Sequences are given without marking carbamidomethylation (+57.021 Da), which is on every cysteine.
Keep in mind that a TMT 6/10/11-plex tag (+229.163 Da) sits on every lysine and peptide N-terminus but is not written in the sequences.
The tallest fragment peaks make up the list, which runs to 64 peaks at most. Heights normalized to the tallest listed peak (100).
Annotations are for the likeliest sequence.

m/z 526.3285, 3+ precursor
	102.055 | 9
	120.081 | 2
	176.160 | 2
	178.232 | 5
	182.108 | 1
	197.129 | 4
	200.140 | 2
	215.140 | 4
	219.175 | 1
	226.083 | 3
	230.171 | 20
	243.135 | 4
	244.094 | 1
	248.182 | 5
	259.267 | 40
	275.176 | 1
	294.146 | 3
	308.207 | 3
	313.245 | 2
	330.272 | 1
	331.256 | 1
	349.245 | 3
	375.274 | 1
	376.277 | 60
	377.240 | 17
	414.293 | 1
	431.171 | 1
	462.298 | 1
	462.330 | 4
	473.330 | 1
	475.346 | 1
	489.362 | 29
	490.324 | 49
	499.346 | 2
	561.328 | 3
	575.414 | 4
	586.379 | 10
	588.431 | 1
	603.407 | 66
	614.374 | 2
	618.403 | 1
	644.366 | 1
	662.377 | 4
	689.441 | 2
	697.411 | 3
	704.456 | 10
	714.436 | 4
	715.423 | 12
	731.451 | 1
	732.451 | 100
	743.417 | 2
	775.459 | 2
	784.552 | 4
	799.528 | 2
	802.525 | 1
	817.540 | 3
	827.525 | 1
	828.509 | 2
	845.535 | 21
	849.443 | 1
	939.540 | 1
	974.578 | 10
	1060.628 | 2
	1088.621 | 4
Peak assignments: 376.277 = y1; 489.362 = y2; 377.240 = b1; 490.324 = b2; 603.407 = b3; 732.451 = b4; 845.535 = b5; 974.578 = b6; 1088.621 = b7; 586.379 = y3-17; 715.423 = y4-17; 828.509 = y5-17; 714.436 = b4-18; 827.525 = b5-18; 349.245 = a1; 462.330 = a2; 575.414 = a3; 704.456 = a4; 817.540 = a5; 1060.628 = a7; 215.140 = internal IE-28; 226.083 = internal EN-18; 243.135 = internal IE; 244.094 = internal EN; 102.055 = imm. E; 120.081 = imm. F; 230.171 = tag ion
Candidate sequences:
- FLIELENLK 99%
Elemental formula: C69[13C]8H127N13[15N]2O19
Precursor mass error: -0.3 ppm
Explained intensity: 80%
Bond coverage: 8 of 8
From protein: Global transcriptional regulator CodY (codY, P39779)
Residues: 249-257
Measured neutral mass: 1575.964 Da
Order taken from the database: none

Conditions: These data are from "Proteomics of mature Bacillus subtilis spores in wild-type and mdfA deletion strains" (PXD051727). Source species: Bacillus subtilis PY79. The sample: strain: PY79; material: mature spores; extract: high pH reversed-phase peptide fraction; fraction: 7. Digestion protease: trypsin. The peptides were measured on Orbitrap Fusion.